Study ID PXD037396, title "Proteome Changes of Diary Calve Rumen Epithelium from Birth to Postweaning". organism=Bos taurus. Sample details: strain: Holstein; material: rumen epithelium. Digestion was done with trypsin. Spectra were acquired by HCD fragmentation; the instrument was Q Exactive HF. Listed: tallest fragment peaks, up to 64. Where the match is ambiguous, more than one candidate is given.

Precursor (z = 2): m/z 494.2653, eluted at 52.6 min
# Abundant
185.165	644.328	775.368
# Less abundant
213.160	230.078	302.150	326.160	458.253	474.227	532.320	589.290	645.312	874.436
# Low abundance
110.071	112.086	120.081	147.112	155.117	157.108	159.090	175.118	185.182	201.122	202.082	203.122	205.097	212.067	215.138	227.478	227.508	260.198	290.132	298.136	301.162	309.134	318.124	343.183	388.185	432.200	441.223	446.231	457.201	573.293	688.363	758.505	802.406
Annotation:
mz,ion
205.10,y1 +W
302.15,y2 +P
458.25,y3 +R
644.33,y4 +W
775.37,y5 +M
388.19,y5^2
874.44,y6 +V
213.16,b2 +LV
441.22,y3-NH3
185.17,a2
290.13,internal MW-CO
318.12,internal MW
474.23,internal MWR
573.29,internal VMWR
112.09,imm R-NH3
159.09,imm W
Leading candidate: LVMWRPW
Probability: 99%
Modified residues: none; Formula: C49H70N12O8S; Precursor mass error: +0.0 ppm; Backbone bonds with an ion: 6 of 6; Source protein: Alpha-2-macroglobulin like 1 (A2ML1, F1MB32); Neutral mass: 986.516 Da; Order taken from the database: none